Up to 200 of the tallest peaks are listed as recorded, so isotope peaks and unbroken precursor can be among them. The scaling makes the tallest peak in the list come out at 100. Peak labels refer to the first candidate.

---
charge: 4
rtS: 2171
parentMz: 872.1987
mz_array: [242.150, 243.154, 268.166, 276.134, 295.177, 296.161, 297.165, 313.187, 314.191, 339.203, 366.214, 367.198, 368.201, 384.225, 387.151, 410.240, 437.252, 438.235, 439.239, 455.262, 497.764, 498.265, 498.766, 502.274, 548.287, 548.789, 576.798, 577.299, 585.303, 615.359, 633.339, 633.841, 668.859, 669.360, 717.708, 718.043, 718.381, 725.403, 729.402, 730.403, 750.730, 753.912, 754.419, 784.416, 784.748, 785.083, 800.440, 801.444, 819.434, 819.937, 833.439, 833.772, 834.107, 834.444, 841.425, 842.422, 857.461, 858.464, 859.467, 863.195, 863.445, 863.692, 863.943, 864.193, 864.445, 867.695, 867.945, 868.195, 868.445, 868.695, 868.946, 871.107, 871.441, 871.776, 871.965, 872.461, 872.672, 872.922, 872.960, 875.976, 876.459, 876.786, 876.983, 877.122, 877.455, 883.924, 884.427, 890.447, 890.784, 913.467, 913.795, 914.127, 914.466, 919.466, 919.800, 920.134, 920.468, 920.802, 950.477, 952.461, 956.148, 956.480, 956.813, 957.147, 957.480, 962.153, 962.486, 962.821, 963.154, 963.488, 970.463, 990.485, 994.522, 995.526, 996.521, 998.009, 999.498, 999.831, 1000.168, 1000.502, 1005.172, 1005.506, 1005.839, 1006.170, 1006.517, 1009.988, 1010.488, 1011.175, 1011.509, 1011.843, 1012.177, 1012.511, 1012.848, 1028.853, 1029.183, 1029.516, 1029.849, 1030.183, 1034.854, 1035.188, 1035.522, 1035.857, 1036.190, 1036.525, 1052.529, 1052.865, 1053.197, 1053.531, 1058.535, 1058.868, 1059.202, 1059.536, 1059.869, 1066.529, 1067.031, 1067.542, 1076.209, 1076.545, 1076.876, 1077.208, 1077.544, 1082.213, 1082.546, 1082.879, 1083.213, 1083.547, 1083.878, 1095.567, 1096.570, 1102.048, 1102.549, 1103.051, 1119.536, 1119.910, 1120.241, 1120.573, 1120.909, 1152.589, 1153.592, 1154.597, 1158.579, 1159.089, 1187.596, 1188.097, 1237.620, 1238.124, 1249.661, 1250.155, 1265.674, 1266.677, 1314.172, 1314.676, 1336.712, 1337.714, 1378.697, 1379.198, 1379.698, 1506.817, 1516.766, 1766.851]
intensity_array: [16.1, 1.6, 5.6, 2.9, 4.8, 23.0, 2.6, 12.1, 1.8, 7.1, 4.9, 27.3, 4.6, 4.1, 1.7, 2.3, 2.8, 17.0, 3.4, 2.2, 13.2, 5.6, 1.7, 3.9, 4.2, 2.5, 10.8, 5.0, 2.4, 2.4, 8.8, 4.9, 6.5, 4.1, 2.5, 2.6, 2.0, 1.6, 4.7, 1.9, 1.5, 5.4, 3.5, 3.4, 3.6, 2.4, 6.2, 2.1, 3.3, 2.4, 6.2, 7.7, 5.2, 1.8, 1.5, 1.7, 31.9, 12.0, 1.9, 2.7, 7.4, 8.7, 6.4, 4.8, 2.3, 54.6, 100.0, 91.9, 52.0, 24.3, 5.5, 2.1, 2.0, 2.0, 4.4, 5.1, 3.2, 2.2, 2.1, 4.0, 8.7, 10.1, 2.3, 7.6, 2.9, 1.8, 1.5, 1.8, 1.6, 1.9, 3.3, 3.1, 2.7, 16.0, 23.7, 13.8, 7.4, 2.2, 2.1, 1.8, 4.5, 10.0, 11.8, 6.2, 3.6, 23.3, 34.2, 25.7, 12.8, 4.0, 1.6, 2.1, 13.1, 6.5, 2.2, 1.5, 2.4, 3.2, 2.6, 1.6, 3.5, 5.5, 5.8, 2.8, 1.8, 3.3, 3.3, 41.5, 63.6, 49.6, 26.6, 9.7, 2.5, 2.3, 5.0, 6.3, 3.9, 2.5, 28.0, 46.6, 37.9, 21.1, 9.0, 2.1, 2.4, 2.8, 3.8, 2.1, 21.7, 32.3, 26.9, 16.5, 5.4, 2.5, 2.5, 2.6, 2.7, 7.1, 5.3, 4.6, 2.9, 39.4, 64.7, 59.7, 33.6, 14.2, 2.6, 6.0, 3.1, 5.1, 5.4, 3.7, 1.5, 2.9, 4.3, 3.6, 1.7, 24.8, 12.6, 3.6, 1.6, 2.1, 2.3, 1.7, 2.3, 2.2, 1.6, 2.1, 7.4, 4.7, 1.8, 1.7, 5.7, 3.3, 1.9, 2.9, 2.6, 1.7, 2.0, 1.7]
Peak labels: 502.274 = y4+; 615.359 = y5+; 729.402 = y6+; 800.440 = y7+; 857.461 = y8+; 994.522 = y9+; 497.764 = y9++; 1095.567 = y10+; 548.287 = y10++; 1152.589 = y11+; 576.798 = y11++; 1265.674 = y12+; 633.339 = y12++; 1336.712 = y13+; 668.859 = y13++; 725.403 = y14++; 1506.817 = y15+; 753.912 = y15++; 819.434 = y16++; 875.976 = y17++; 998.009 = y19++; 717.708 = y20+++; 750.730 = y21+++; 784.416 = y22+++; 1249.661 = y23++; 833.439 = y23+++; 1314.172 = y24++; 876.459 = y24+++; 1378.697 = y25++; 919.466 = y25+++; 962.153 = y26+++; 1011.175 = y27+++; 1034.854 = y28+++; 1058.535 = y29+++; 1082.213 = y30+++; 1119.910 = y31+++; 242.150 = b2+; 313.187 = b3+; 384.225 = b4+; 455.262 = b5+; 990.485 = b17++; 295.177 = b3-H2O+; 296.161 = b3-NH3+; 366.214 = b4-H2O+; 367.198 = b4-NH3+; 437.252 = b5-H2O+; 438.235 = b5-NH3+; 585.303 = b6-NH3+; 841.425 = b8-H2O+; 970.463 = b9-H2O+; 1009.988 = b18-H2O++; 1066.529 = b19-H2O++; 1102.048 = b20-H2O++; 1187.596 = b22-NH3++; 1237.620 = b23-H2O++; 867.695 = parent-H2O++++; 867.945 = parent-NH3++++; 276.134 = int(FQ); 387.151 = int(QEE); 243.154 = b2+ 13C; 297.165 = b3-NH3+ 13C; 314.191 = b3+ 13C; 368.201 = b4-NH3+ 13C; 439.239 = b5-NH3+ 13C; 498.265 = y9++ 13C; 498.766 = y9++ 13C2; 548.789 = y10++ 13C; 577.299 = y11++ 13C; 633.841 = y12++ 13C; 669.360 = y13++ 13C; 718.043 = y20+++ 13C; 718.381 = y20+++ 13C2; 730.403 = y6+ 13C; 754.419 = y15++ 13C; 784.748 = y22+++ 13C; 785.083 = y22+++ 13C2; 801.444 = y7+ 13C; 819.937 = y16++ 13C; 833.772 = y23+++ 13C; 834.107 = y23+++ 13C2; 834.444 = y23+++ 13C3; 858.464 = y8+ 13C; 859.467 = y8+ 13C2; 868.195 = parent-NH3++++ 13C; 868.445 = parent-NH3++++ 13C2; 868.695 = parent-NH3++++ 13C3; 876.786 = y24+++ 13C; 877.122 = y24+++ 13C2; 877.455 = y24+++ 13C3; 919.800 = y25+++ 13C; 920.134 = y25+++ 13C2; 920.468 = y25+++ 13C3; 962.486 = y26+++ 13C; 962.821 = y26+++ 13C2; 963.154 = y26+++ 13C3; 995.526 = y9+ 13C; 996.521 = y9+ 13C2; 1010.488 = b18-H2O++ 13C; 1011.509 = y27+++ 13C; 1011.843 = y27+++ 13C2; 1012.177 = y27+++ 13C3; 1035.188 = y28+++ 13C; 1035.522 = y28+++ 13C2; 1035.857 = y28+++ 13C3; 1058.868 = y29+++ 13C; 1059.202 = y29+++ 13C2; 1059.536 = y29+++ 13C3; 1067.031 = b19-H2O++ 13C; 1082.546 = y30+++ 13C; 1082.879 = y30+++ 13C2; 1083.213 = y30+++ 13C3; 1096.570 = y10+ 13C; 1102.549 = b20-H2O++ 13C; 1103.051 = b20-H2O++ 13C2; 1120.241 = y31+++ 13C; 1120.573 = y31+++ 13C2; 1120.909 = y31+++ 13C3; 1153.592 = y11+ 13C; 1154.597 = y11+ 13C2; 1188.097 = b22-NH3++ 13C; 1238.124 = b23-H2O++ 13C; 1250.155 = y23++ 13C; 1266.677 = y12+ 13C; 1314.676 = y24++ 13C; 1337.714 = y13+ 13C; 1379.198 = y25++ 13C; 1379.698 = y25++ 13C2
Candidate sequences: {"QLAAAFQEEFTVREDLMGLAIGTHGANIQQAR": "99%"}
Modified residues: none | Formula: C151H241N45O48S | Calculated mass: 3484.7521 Da | Precursor error: +3.9 ppm | Matched intensity: 85% | From protein: RNA-binding protein FXR2 (FXR2, P51116) | Position in protein: 224-255 | Measured neutral mass: 3484.766 Da | Residues the ladder does not order: E14-D15, Q29-R32

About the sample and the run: Sampled organism(s): Homo sapiens. Conditions of this sample: strain: HEK293T; material: cells; treatment: MAGED2 R446C bait; genotype: MAGED2 R446C. Proteins were proteolysed with trypsin. MS/MS fragmentation: HCD.